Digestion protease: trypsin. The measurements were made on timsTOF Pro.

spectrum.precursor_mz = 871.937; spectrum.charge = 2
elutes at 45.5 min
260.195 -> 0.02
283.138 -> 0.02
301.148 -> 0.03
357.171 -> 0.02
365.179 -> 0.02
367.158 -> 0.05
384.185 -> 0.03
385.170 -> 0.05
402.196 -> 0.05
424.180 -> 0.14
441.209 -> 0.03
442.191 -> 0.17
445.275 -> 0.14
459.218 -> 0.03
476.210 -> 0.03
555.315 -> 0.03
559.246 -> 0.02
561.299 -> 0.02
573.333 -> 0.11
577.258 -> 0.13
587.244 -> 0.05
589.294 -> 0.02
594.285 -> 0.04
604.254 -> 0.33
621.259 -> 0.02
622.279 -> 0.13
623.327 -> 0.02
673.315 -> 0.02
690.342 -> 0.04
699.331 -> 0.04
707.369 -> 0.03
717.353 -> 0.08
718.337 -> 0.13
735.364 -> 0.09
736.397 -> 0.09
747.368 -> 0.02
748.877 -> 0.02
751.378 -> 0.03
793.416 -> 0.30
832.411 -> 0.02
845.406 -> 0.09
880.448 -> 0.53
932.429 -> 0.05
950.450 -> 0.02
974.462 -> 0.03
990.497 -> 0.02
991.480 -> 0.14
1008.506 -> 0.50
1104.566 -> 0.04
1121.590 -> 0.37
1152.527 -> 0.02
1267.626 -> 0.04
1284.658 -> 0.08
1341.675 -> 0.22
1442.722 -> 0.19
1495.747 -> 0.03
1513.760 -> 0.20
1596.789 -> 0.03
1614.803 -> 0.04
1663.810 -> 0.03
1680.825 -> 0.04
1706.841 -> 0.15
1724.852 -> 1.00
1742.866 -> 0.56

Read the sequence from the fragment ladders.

The precursor is at m/z 871.937, its charge is 2+, and its neutral mass is 1741.859 Da.

Reading the y ions from the C-terminus, with water plus a proton (19.018) as the start:
y2 260.195: +241.177 = a gap (could be K + L/I, in either order)
y4 445.275: +185.080 = a gap (could be A + N, or G + Q, in either order)
y5 573.333: +128.058 = Q
y6 736.397: +163.064 = Y
y7 793.416: +57.019 = G
y8 880.448: +87.032 = S
y9 1008.506: +128.058 = Q
y10 1121.590: +113.084 = L/I
y11 1284.658: +163.068 = Y
y12 1341.675: +57.017 = G
y13 1442.722: +101.047 = T
y14 1513.760: +71.038 = A
y15 1614.803: +101.043 = T
Taking the last y ion from MH+ leaves 128.06 = Q

b series read N-terminus first; origin at a proton (1.007):
b 301.148: +300.141 = a gap (could be H + Y, or N + W, in either order)
b 402.196: +101.048 = T
b 459.218: +57.022 = G
b 622.279: +163.061 = Y
b 735.364: +113.085 = L/I
b 950.450: +215.086 = a gap (could be N + T, or Q + S, in either order)

Together the steps give QTATGYLQSGYQ[gap 185.080][gap 241.177], with each open stretch written as its mass. L is written for L/I.

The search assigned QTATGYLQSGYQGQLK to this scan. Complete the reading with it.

185.080 = GQ (calculated 185.080)
241.177 = LK (calculated 241.179)
Total: 1741.864 Da calculated, 1741.859 Da from the precursor.

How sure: 0.99
Peaks accounted for:
| m/z | ion |
|---|---|
| 260.195 | y2 |
| 283.138 | b3-H2O |
| 301.148 | b3 |
| 384.185 | b4-H2O |
| 385.170 | b4-NH3 |
| 402.196 | b4 |
| 441.209 | b5-H2O |
| 442.191 | b5-NH3 |
| 445.275 | y4 |
| 459.218 | b5 |
| 561.299 | y10^2 |
| 573.333 | y5 |
| 594.285 | a6 |
| 622.279 | b6 |
| 707.369 | a7 |
| 717.353 | b7-H2O |
| 718.337 | b7-NH3 |
| 735.364 | b7 |
| 736.397 | y6 |
| 793.416 | y7 |
| 845.406 | b8-H2O |
| 880.448 | y8 |
| 950.450 | b9 |
| 990.497 | y9-H2O |
| 991.480 | y9-NH3 |
| 1008.506 | y9 |
| 1104.566 | y10-NH3 |
| 1121.590 | y10 |
| 1152.527 | b11-H2O |
| 1267.626 | y11-NH3 |
| 1284.658 | y11 |
| 1341.675 | y12 |
| 1442.722 | y13 |
| 1495.747 | y14-H2O |
| 1513.760 | y14 |
| 1614.803 | y15 |
| 1742.866 | parent |